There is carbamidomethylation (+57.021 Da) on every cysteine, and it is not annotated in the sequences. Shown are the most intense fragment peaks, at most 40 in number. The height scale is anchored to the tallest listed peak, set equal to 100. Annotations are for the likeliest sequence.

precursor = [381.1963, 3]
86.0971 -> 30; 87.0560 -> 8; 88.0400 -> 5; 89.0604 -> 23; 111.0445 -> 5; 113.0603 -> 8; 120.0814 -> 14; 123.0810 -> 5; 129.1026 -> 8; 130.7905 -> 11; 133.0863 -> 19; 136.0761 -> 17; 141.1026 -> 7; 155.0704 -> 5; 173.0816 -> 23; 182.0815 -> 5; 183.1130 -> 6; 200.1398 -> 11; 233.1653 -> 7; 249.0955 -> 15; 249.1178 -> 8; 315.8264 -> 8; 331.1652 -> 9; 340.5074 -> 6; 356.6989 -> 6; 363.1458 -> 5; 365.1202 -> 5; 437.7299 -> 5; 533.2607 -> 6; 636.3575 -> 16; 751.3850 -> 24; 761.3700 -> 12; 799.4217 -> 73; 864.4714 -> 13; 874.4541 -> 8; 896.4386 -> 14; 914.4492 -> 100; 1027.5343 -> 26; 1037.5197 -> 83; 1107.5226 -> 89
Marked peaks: L/I immonium at 86.0971, a1 at 87.0560, D immonium at 88.0400, F immonium at 120.0814, Y immonium at 136.0761, y1 at 182.0815, a2 at 200.1398, y5²⁺ at 356.6989, y6 at 799.4217, y7-H2O at 896.4386, y7 at 914.4492, y8 at 1027.5343
Proposed peptide: NLDSARFRY
ID confidence: confident, 99%
Mods: none
Formula: C50H76N16O15
Precursor mass error: -0.5 ppm
Explained intensity: 41%
Cleavages seen: 5 of 8

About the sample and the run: The sample was obtained from Homo sapiens. Sample conditions: strain: Fibro-iPSC; material: cells; treatment: interferon gamma; dose: 40 ng/mL; time: 72 hours; extract: MHC class I immunoprecipitation (W6/32). No digest: the peptides were measured without adding a protease. The instrument was Q Exactive HF.